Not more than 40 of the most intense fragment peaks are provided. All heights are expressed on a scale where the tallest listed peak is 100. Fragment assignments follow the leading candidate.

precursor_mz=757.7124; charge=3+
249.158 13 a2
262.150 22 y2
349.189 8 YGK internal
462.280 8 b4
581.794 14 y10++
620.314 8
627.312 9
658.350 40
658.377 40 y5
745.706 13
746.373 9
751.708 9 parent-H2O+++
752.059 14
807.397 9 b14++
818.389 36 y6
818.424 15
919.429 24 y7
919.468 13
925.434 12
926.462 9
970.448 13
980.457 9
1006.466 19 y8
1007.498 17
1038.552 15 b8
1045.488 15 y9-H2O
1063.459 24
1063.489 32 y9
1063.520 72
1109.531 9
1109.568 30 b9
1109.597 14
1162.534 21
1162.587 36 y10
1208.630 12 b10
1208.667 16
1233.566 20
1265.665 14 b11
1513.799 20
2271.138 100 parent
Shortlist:
1. IYGKWYNLAVGSTC(cam)PWLSR [99%]
Modified residues: carbamidomethylation on C14; Chemical formula: C106H155N27O27S; Calculated monoisotopic mass: 2270.1306 Da; Matched intensity: 55%; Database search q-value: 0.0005; From protein: Protein AMBP (Ambp, Q07456); Species: Mus musculus; Neutral mass: 2270.115 Da; Residues the ladder does not order: I1-K4, W5-L8, P15-L17, S18-R19

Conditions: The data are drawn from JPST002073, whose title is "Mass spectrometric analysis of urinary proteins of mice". Organism: Mus musculus. Experimental condition: material: urine. The digestion used trypsin. Run on TripleTOF 5600.